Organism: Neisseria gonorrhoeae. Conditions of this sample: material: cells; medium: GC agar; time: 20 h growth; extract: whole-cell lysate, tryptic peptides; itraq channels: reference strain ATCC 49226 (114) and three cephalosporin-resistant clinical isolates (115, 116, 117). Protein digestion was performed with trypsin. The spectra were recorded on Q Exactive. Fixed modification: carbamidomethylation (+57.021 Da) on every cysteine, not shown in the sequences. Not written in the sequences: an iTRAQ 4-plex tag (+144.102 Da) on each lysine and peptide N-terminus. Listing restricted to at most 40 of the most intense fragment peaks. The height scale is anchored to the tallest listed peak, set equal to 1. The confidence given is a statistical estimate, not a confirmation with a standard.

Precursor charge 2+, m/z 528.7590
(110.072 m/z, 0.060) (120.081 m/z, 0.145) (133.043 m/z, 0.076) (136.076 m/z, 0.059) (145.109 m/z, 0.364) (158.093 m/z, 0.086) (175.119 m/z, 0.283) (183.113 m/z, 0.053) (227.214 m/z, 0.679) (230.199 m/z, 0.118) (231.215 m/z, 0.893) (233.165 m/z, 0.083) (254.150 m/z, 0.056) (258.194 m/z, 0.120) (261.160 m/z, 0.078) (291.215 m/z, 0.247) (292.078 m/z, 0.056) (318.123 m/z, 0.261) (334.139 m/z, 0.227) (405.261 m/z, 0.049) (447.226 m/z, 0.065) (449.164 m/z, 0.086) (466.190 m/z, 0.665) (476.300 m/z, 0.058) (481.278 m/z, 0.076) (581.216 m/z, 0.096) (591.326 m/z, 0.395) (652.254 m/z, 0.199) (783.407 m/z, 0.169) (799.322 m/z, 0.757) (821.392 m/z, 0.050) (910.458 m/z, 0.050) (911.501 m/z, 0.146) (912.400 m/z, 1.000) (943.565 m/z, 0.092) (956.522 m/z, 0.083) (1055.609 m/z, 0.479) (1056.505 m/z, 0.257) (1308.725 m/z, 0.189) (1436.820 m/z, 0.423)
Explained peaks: 120.081 immonium F, 133.043 immonium C(cam), 145.109 whole tag, 158.093 y1-NH3, 175.119 y1, 230.199 a1, 258.194 b1, 318.123 y2-NH3, 334.139 int. FAD, 405.261 b2, 449.164 y3-NH3, 466.190 y3, 476.300 b3, 581.216 y4, 591.326 b4, 652.254 y5, 799.322 y6, 1056.505 parent
Assignment: LFADMCR
Match confidence: 0.99
Mods: only the fixed ones
Formula: C42[13C]3H73N12[15N]O12S2
Calculated monoisotopic mass: 1055.5014 Da
Precursor mass error: +1.9 ppm
Explained intensity: 45%
Backbone bonds with an ion: 5 of 6
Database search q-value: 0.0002
Protein match: 4-hydroxy-tetrahydrodipicolinate synthase (dapA, Q5F849)
Residues: 213-219
Organism: Neisseria gonorrhoeae
Precursor neutral mass: 1055.503 Da
Order not fixed by the main ion series: M5-C6